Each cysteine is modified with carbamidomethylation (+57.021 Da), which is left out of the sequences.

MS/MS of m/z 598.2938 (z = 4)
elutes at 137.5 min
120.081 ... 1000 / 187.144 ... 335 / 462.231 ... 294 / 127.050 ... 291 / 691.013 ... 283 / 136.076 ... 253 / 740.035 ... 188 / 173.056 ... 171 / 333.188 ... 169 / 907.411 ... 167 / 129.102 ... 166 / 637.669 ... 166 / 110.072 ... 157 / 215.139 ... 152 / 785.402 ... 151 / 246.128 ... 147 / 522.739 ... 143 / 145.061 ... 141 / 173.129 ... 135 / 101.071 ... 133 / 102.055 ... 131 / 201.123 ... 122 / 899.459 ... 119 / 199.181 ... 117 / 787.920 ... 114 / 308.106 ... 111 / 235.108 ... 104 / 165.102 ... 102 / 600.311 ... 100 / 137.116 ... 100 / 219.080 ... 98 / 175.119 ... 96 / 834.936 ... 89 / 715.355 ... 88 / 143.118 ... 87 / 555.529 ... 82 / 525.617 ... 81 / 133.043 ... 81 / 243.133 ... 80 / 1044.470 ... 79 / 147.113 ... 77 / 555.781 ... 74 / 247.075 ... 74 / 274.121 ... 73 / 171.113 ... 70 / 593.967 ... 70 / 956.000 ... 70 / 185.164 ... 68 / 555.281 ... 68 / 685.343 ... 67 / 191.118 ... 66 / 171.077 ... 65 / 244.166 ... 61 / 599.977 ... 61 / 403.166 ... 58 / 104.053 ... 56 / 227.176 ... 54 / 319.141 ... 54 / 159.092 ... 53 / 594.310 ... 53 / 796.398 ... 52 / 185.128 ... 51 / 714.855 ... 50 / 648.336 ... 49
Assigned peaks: y1 +R = 175.119, y3 +SA = 333.188, y4 +E = 462.231, y6 +SV = 648.336, y9 +GSD = 907.411, y10 +H = 1044.470, y10++ = 522.739, y15++ = 785.402, y16++ +V = 834.936, y17++ +E = 899.459, y17+++ = 599.977, y18++ +I = 956.000, y18+++ = 637.669, y19+++ +C = 691.013, y20+++ +F = 740.035, y20++++ = 555.281, b2 +GD = 173.056, a2 = 145.061, internal LI-CO = 199.181, internal IE-CO = 215.139, internal LI = 227.176, internal IE = 243.133, internal CI-CO = 246.128, internal CI = 274.121, internal FC = 308.106, internal CIE = 403.166, imm(E) = 102.055, imm(H) = 110.072, imm(F) = 120.081, imm(C(cam)) = 133.043, y20++++ 13C = 555.529, y20++++ 13C2 = 555.781, y17+++ 13C = 600.311
Likeliest peptide: GDFCIEVGKNLIHGSDSVESAR
Chance of being right: 99%
Mods: only the fixed ones
Mass error: +5.4 ppm
Intensity explained: 61%
Bond coverage: 12 of 21
Protein: Nucleoside diphosphate kinase 3 (NME3, Q13232)
Observed mass: 2389.146 Da
Order taken from the database: G1-D2, G8-I12, G14-D16, S17-V18, S20-A21

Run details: organism=Homo sapiens. Sample conditions: material: breast tumour tissue (FFPE) spiked with super-SILAC mix. Digestion of the proteins employed trypsin. Fragmentation used: HCD.